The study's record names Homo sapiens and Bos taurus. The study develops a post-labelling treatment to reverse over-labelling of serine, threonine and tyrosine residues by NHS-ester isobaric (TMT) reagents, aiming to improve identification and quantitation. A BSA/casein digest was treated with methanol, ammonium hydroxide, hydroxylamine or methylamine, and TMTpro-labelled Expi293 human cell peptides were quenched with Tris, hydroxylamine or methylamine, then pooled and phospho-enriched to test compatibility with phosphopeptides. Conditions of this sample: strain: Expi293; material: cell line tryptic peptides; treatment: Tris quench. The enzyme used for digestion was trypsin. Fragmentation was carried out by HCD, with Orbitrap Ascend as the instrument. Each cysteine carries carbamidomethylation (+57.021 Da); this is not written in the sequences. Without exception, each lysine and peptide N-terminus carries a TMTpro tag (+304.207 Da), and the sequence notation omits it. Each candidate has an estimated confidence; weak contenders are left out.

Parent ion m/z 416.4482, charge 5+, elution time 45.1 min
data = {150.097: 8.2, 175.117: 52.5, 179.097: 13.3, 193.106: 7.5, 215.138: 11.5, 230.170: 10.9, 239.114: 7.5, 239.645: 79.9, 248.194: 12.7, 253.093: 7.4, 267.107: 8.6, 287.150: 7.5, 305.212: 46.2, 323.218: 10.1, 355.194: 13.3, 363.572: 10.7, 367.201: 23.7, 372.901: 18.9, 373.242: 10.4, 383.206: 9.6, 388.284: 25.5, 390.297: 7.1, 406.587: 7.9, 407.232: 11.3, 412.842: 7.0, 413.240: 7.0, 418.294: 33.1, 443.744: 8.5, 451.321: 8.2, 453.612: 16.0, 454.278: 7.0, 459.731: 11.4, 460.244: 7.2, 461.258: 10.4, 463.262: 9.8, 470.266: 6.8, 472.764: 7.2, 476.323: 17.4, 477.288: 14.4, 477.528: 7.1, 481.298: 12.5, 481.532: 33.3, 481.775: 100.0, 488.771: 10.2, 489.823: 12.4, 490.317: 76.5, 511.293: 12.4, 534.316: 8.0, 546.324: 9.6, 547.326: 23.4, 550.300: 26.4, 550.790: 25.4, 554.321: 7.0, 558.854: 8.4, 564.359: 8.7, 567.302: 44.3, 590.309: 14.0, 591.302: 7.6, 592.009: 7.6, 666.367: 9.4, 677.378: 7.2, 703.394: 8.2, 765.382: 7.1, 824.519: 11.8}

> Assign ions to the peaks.
y7(2+) at 481.775; y3(2+) at 239.645; b3(2+) at 490.317; y1 at 175.117; cleaved tag at 305.212; b1 at 418.294; y8(2+) at 550.300; y8(3+) at 367.201; b2 at 547.326; b4(3+) at 372.901; b6(3+) at 453.612; y4-17 at 590.309; y9(3+) at 511.293; y3-17 at 461.258; internal HE at 267.107; b4(2+) at 558.854; y5-17 at 703.394; b8(3+) at 534.316; y7-18(2+) at 472.764; a1 at 390.297; parent-18(5+) at 412.842; y10(3+) at 554.321

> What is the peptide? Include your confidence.
LEKHELIEFRR (90%)

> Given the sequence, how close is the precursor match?
Against the calculated m/z of 416.4531, the error is -11.9 ppm.

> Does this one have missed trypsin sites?
2, after K3 and R10.